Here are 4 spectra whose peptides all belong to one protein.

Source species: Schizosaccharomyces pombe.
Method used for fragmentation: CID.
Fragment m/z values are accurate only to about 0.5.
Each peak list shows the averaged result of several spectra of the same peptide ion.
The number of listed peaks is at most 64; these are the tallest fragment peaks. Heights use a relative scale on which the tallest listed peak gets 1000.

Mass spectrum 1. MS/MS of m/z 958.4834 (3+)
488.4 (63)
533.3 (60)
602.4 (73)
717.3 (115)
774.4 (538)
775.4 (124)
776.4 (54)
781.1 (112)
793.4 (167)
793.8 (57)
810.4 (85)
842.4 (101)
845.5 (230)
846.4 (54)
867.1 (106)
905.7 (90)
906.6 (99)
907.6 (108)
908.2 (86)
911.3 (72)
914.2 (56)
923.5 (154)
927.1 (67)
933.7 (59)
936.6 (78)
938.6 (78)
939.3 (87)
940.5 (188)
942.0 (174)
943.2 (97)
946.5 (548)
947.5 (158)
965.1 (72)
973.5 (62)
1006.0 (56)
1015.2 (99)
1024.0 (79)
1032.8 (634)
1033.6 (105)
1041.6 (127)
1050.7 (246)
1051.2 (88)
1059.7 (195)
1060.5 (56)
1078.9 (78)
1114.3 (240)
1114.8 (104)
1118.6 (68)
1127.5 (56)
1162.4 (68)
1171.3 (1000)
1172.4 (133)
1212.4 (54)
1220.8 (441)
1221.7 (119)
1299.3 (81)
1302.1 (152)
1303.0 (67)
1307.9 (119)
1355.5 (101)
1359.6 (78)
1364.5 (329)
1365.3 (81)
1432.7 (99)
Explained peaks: 533.3 is b5+, 602.4 is y5+, 717.3 is y6+, 774.4 is y7+, 775.4 is y7+ 13C, 781.1 is y14++, 793.4 is b7-NH3+, 810.4 is b7+, 842.4 is b15-H2O++, 845.5 is y8+, 846.4 is y8+ 13C, 867.1 is y16++, 906.6 is y24+++, 908.2 is b16++, 946.5 is y9+, 947.5 is y9+ 13C, 973.5 is b8+, 1006.0 is b18-H2O++, 1015.2 is b18++, 1032.8 is y19++, 1041.6 is y10-H2O+ or b19-H2O++, 1050.7 is b19++, 1059.7 is y10+, 1060.5 is y10+ 13C, 1078.9 is b20++, 1114.3 is y20++, 1171.3 is y21++, 1220.8 is y22++, 1302.1 is y23++, 1307.9 is b24++, 1364.5 is b25++, 1432.7 is y13+
Peptide: GVNYVNYYPAGDKPYLITAGDDNLIK (0.99)

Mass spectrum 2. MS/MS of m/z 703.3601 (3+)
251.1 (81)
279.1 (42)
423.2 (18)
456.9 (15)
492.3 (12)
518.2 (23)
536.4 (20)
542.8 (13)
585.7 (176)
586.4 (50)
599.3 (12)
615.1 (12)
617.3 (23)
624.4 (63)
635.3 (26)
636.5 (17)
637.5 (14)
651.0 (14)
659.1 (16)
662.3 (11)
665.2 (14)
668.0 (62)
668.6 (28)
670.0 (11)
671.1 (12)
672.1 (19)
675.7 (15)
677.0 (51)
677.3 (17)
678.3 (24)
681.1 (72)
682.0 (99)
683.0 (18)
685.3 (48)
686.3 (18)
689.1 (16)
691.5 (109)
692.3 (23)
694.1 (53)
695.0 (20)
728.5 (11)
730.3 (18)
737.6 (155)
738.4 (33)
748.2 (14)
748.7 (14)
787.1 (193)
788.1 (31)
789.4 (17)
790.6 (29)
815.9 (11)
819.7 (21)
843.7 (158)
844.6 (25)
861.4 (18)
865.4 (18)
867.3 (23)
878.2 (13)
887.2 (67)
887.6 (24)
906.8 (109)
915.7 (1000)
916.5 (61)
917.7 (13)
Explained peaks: 251.1 is a2+, 279.1 is b2+, 518.2 is b5-H2O+, 536.4 is b5+, 585.7 is y16-H2O+++, 617.3 is b6-H2O+, 624.4 is y11++, 635.3 is b6+, 681.1 is y12++, 737.6 is y13++, 787.1 is y14++, 843.7 is y15++, 887.2 is y16++, 906.8 is y17-H2O++ or y17-NH3++, 915.7 is y17++
Peptide: DYGSLVLLYTATNNHEGLK (0.99)

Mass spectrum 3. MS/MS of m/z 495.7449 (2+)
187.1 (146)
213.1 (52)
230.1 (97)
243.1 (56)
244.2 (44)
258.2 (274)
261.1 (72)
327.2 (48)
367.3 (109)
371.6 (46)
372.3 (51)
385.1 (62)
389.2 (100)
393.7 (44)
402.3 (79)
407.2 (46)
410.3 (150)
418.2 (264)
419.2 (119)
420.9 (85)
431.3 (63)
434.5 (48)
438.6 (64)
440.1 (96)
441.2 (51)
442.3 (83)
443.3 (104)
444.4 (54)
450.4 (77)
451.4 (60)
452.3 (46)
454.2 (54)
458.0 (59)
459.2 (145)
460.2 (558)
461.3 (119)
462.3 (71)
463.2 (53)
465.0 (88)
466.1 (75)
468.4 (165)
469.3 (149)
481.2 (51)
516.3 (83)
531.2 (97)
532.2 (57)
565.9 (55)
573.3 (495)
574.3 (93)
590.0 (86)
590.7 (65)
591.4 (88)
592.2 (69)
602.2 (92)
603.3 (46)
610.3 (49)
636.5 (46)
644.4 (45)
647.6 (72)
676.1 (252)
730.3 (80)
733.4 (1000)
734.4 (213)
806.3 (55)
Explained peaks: 230.1 is a2+, 243.1 is y2-H2O+, 258.2 is b2+, 261.1 is y2+, 367.3 is y6++, 389.2 is y3+, 418.2 is b3+, 460.2 is y4+, 461.3 is y4+ 13C, 531.2 is b4+, 573.3 is y5+, 574.3 is y5+ 13C, 602.2 is b5+, 603.3 is b5+ 13C, 730.3 is b6+, 733.4 is y6+, 734.4 is y6+ 13C
Peptide: AWC[Carbamidomethyl]IAQNK (0.99)

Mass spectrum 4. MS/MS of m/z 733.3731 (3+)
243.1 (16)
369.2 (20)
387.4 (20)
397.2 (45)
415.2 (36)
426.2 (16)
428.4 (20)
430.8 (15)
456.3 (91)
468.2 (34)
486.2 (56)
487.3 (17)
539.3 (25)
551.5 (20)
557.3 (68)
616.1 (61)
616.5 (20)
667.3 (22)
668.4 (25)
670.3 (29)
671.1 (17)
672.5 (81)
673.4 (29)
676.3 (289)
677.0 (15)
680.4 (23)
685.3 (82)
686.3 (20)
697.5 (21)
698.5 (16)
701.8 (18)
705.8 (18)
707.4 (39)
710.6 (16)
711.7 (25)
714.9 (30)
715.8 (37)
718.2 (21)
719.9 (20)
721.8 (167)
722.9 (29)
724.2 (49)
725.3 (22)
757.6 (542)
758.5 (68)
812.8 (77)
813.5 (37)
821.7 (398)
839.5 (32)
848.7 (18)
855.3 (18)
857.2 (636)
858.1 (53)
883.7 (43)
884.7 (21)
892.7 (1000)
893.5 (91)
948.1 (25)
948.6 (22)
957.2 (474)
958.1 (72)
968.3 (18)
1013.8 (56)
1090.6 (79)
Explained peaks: 397.2 is b4-H2O+, 415.2 is b4+, 468.2 is b5-H2O+, 486.2 is b5+, 487.3 is b5+ 13C, 539.3 is b6-H2O+, 557.3 is b6+, 667.3 is b7-H2O+, 672.5 is y11++, 676.3 is y18+++, 685.3 is b7+, 686.3 is b7+ 13C, 757.6 is y13++, 821.7 is y14++, 857.2 is y15++, 892.7 is y16++, 957.2 is y17++, 1013.8 is y18++
Peptide: GDLEAAQGLLEQISETDRPR (0.99)

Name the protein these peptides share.
Probable coatomer subunit beta' (sec27, O42937).

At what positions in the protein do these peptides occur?
GVNYVNYYPAGDKPYLITAGDDNLIK (186-211), AWCIAQNK (273-280), GDLEAAQGLLEQISETDRPR (601-620), DYGSLVLLYTATNNHEGLK (695-713).

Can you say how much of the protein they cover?
They cover 9% of the protein, 73 of its 796 residues.